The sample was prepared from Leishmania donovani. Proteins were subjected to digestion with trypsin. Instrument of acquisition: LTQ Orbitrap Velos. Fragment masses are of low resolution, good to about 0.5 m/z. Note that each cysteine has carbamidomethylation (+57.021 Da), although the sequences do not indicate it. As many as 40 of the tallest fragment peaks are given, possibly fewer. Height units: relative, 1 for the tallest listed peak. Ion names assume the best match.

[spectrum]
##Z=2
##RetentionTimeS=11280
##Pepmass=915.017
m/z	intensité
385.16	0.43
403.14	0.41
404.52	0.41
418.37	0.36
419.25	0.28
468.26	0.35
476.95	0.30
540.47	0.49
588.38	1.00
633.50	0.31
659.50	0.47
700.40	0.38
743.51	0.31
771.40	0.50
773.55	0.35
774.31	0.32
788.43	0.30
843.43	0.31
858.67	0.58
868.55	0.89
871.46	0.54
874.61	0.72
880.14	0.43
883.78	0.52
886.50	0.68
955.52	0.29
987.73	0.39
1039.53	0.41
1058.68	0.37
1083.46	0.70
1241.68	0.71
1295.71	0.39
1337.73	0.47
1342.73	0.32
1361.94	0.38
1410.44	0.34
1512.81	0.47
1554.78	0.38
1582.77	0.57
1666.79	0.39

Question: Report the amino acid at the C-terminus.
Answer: K, that is, lysine.

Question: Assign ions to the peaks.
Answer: 418.37: y4, 588.38: y6 +IG, 659.50: y7 +A, 874.61: y9 +QS, 987.73: y10 +L, 1058.68: y11 +A, 403.14: b4, 700.40: b7 +IAL, 771.40: b8 +A, 955.52: b10 +AL, 1083.46: b11 +Q, 1241.68: b13 +SA, 1512.81: b16 +IGT, 385.16: b4-H2O

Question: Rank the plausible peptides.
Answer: EAAMIALAALQSAIGTAVK
Conf.: very high

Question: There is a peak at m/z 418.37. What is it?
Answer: The ion y4 accounts for m/z 418.37: the last 4 residues (TAVK), charge 1+.

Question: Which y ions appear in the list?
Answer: y4, y6, y7, y9, y10 and y11.

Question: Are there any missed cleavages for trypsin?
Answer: No site was missed.

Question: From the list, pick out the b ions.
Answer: b4, b7, b8, b10, b11, b13 and b16.